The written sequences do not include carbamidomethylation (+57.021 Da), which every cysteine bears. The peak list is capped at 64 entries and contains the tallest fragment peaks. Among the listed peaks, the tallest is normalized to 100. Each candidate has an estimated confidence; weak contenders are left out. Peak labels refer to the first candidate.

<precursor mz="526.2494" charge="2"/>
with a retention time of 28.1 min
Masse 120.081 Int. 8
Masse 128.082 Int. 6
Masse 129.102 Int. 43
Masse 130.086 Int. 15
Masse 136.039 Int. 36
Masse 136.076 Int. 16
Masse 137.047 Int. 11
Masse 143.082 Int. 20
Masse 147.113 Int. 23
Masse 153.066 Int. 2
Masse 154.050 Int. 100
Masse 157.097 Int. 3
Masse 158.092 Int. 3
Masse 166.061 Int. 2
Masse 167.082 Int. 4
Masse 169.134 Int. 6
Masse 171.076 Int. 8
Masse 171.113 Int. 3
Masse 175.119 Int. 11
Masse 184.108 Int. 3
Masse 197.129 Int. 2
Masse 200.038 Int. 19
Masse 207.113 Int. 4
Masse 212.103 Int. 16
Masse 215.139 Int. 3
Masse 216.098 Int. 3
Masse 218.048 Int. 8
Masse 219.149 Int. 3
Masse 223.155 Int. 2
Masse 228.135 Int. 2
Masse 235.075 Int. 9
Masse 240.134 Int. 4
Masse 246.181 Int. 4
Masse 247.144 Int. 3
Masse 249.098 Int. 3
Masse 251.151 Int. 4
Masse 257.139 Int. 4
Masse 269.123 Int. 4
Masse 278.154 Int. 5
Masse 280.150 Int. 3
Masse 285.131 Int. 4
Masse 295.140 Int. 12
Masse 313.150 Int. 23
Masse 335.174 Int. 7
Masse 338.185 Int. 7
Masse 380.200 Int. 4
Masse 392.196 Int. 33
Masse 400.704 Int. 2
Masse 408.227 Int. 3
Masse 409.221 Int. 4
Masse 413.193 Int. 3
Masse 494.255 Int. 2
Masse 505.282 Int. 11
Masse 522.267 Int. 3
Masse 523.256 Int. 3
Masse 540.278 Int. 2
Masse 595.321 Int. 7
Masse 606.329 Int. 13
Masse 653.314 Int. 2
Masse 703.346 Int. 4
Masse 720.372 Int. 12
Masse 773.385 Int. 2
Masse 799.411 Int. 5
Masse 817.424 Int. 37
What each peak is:
- y1-H2O, 129.102
- y1-NH3, 130.086
- y1, 147.113
- b2-CH4SO, 171.076
- int(IGG), 228.135
- b2, 235.075
- y2, 278.154
- int(PNT-H2O), 295.140
- int(PNT), 313.150
- y3, 335.174
- y4, 392.196
- y8-NH3++, 400.704
- y5, 505.282
- int(PNTIGG), 540.278
- y6, 606.329
- y7-NH3, 703.346
- y7, 720.372
- y8-H2O, 799.411
- y8, 817.424
Likeliest peptide: SM(+15.99)PNTIGGMK
Estimated confidence: secure
Other possibilities: none close
PTMs: oxidation on M2; Theoretical neutral mass: 1050.4838 Da; Precursor mass error: +0.4 ppm; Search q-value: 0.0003; Protein match: Hemin-binding protein B (hbpB, Q73L11); Position in protein: 26-35; Precursor neutral mass: 1050.484 Da; Stretches of unproven order: S1-M2

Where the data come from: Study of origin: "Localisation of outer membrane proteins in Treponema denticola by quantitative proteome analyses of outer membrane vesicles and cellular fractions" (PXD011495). Sample source (organism): Treponema denticola ATCC 35405. The sample: strain: ATCC 35405. Peptides were produced with trypsin as the protease. Spectra from Q Exactive.